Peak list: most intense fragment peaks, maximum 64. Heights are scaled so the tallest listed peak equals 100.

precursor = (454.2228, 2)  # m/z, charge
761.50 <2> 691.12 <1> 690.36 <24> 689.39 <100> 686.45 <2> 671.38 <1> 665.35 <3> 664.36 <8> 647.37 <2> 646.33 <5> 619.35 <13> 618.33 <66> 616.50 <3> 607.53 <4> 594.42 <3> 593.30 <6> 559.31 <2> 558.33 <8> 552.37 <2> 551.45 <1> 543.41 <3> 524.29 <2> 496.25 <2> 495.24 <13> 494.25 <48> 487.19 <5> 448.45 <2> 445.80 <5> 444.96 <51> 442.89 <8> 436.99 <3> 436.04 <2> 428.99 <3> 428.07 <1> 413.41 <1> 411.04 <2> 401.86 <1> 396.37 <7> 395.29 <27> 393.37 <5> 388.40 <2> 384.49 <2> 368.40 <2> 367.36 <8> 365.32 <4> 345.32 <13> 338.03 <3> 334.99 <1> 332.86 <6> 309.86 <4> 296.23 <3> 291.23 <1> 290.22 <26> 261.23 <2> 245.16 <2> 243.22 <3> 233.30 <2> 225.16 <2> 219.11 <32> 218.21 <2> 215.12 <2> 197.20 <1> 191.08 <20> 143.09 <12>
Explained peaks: y(2) = 218.21 | y(6) = 618.33 | y(7) = 689.39 | y(7)^2 = 345.32 | b(2) = 219.11 | b(3) = 290.22 | b(6) = 559.31 | b(7) = 690.36 | a(2) = 191.08 | parent-H2O^2 = 444.96 | y(6) iso1 = 619.35
Matches:
- SMAPATMAK | 0.99
Chemical formula: C37H66N10O12S2; Monoisotopic mass: 906.4303 Da; Error: +0.8 ppm; Bonds covered: 4 of 8; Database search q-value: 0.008

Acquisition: The study's record names Bathymodiolus thermophilus and Bathymodiolus azoricus. Sample details: material: gill tissue. Proteolysis was carried out with trypsin. The fragment scans are low resolution (about ±0.5 m/z).